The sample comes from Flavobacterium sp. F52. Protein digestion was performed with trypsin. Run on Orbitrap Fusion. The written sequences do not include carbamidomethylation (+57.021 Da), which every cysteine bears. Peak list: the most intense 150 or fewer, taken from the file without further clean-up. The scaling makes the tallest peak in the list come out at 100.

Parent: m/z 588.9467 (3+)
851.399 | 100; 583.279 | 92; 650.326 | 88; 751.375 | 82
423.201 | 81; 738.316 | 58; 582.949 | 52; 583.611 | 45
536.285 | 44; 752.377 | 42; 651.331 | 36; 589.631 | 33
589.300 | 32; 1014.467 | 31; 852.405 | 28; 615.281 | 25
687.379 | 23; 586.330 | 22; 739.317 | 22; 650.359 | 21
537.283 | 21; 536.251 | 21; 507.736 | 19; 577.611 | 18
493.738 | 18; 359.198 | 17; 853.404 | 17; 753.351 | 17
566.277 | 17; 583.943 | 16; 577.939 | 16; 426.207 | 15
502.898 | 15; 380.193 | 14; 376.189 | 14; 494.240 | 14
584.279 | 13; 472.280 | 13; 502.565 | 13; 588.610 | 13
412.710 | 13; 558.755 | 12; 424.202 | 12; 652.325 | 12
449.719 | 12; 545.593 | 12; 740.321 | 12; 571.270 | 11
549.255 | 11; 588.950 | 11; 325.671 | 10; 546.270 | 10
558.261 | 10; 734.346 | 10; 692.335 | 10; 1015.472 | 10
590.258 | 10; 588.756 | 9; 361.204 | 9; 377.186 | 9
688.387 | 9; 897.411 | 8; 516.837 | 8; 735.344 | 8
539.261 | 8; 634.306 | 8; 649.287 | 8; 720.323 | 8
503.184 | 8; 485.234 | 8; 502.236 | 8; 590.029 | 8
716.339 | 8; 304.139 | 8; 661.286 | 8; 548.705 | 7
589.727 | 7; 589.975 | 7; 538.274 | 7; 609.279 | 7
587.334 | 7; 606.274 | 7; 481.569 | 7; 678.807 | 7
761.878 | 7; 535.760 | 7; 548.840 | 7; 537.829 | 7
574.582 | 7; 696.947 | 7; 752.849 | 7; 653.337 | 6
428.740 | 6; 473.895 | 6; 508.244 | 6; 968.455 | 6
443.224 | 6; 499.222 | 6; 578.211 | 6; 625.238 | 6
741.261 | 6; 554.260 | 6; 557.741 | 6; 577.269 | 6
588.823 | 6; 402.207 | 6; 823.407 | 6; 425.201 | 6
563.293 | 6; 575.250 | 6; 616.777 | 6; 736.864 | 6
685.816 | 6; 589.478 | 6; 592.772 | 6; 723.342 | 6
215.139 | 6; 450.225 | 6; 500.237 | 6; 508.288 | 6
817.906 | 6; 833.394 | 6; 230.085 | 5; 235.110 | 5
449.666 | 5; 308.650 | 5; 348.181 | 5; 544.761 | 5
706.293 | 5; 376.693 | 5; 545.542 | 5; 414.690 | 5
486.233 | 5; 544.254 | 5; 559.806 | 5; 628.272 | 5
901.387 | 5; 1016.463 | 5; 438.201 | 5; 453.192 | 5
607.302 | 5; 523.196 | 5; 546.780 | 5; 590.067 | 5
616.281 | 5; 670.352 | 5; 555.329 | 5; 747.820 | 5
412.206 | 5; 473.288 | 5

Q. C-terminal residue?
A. That is arginine (R).

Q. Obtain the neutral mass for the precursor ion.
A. Mass (neutral) 1763.818 Da, computed as (m/z − 1.00728) × 3.

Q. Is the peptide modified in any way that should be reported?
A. Yes, it is modified: oxidation on M13.

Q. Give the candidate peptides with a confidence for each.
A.
#1 LEHWGDLYTNITM(ox)R - 0.99

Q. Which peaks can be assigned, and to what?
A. 423.201: y3, 536.285: y4, 650.326: y5, 325.671: y5++, 751.375: y6, 376.189: y6++, 508.244: y12+++, 380.193: b3, 566.277: b4, 738.316: b6, 851.399: b7, 426.207: b7++, 1014.467: b8, 507.736: b8++, 558.261: b9++, 615.281: b10++, 586.330: y5-CH4SO, 687.379: y6-CH4SO, 734.346: y6-NH3, 897.411: y7-NH3, 752.849: y12-H2O++, 753.351: y12-NH3++, 833.394: b7-H2O, 549.255: b9-H2O++, 606.274: b10-H2O++, 215.139: a2, 538.274: a4, 823.407: a7, 582.949: prec-H2O+++, 583.279: prec-NH3+++, 588.950: prec+++, 376.693: y6++ isotope, 424.202: y3 isotope, 583.611: prec-NH3+++ isotope, 583.943: prec-NH3+++ 2nd isotope, 584.279: prec-NH3+++ 3rd isotope, 587.334: y5-CH4SO isotope, 651.331: y5 isotope, 688.387: y6-CH4SO isotope, 735.344: y6-NH3 isotope, 739.317: b6 isotope, 740.321: b6 2nd isotope, 752.377: y6 isotope, 852.405: b7 isotope, 853.404: b7 2nd isotope, 1015.472: b8 isotope